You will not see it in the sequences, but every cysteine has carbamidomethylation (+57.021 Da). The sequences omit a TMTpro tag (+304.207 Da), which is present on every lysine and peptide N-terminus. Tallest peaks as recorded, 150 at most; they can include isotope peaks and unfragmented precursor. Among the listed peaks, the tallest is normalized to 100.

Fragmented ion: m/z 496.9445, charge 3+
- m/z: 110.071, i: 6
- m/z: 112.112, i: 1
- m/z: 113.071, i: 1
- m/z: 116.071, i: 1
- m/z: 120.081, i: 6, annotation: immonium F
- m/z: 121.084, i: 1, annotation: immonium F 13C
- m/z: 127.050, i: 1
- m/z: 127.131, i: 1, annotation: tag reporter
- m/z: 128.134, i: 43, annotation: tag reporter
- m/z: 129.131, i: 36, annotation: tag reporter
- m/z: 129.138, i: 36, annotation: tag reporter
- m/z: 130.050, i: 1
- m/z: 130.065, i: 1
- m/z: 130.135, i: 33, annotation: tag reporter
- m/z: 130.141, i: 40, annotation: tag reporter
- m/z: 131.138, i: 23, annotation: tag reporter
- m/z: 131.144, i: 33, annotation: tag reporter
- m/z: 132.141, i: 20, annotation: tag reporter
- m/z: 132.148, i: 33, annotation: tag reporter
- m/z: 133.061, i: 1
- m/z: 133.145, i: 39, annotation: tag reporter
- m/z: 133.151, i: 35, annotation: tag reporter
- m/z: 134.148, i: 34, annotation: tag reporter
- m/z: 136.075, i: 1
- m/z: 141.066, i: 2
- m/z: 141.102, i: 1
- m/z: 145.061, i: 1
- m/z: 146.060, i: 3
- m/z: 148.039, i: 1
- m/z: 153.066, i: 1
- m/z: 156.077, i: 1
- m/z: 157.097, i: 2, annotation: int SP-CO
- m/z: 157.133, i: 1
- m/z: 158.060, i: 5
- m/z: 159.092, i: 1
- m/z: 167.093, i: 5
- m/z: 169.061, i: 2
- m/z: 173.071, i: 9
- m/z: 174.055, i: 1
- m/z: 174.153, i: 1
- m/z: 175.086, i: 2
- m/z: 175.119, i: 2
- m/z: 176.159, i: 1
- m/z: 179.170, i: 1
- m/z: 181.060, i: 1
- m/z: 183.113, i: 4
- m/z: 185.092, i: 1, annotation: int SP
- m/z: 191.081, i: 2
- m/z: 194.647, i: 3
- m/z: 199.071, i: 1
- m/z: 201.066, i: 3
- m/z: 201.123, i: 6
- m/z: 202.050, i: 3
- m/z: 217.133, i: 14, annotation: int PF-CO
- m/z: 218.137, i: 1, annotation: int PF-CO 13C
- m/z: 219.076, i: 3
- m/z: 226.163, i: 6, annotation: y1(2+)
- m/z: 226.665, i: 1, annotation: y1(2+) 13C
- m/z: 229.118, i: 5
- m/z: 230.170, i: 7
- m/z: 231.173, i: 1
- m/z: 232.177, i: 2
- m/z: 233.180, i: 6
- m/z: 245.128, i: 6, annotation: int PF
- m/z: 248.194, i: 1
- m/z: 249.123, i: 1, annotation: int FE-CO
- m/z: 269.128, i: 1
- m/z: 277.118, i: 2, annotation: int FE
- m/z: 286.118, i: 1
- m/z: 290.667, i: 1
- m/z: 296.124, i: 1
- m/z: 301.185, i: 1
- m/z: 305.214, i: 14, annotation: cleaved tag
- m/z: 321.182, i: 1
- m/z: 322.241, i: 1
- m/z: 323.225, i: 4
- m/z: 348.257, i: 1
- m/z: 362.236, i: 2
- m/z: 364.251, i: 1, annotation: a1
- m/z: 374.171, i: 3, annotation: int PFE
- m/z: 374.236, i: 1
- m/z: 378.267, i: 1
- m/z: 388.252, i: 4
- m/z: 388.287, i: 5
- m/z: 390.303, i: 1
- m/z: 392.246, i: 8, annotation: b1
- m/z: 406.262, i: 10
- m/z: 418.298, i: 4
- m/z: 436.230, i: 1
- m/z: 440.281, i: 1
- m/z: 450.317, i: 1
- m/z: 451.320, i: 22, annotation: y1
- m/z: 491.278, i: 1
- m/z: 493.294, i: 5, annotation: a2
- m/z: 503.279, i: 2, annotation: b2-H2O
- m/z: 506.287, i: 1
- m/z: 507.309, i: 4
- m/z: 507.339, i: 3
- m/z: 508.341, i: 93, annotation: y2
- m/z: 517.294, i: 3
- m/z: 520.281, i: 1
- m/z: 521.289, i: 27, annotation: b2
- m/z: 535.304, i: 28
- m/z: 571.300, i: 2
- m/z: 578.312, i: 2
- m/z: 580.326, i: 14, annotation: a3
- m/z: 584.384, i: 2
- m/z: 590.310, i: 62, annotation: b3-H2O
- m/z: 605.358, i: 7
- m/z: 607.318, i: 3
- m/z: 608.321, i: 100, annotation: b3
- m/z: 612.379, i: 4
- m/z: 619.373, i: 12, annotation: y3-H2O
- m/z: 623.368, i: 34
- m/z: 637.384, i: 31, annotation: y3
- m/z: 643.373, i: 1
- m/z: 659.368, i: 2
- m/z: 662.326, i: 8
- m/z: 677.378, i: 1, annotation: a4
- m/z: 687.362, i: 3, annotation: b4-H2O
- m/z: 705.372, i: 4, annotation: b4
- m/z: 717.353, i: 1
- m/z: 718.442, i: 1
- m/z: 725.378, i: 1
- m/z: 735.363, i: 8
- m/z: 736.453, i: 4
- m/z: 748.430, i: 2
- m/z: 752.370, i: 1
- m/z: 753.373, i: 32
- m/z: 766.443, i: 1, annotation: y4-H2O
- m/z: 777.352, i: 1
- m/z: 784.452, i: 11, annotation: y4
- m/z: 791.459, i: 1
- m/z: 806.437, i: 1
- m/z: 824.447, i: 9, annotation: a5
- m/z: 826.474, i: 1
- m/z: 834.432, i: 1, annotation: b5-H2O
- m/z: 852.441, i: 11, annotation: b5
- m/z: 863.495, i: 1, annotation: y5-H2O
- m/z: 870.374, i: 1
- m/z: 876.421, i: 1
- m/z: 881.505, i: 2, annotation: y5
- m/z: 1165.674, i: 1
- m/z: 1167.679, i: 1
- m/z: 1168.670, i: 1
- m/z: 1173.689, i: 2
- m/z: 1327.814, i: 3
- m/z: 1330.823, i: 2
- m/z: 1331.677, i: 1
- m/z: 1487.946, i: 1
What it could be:
1. SESPFEGK: very strong
Monoisotopic mass: 1487.8117 Da
Backbone bonds with an ion: 7 of 7
Protein match: Microtubule-associated protein 1B (Map1b, P15205)
Residues: 1418-1425
Neutral mass: 1487.812 Da

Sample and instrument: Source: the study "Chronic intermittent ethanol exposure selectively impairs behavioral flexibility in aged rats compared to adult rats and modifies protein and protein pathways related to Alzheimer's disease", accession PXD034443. This sample is of Rattus norvegicus origin. Recorded for this sample: material: hippocampus; time: aged (70 weeks old at start); tmt mix: ethanol gavage and water gavage rats; fraction: 22. Protein cleavage by trypsin. Run on Q Exactive HF.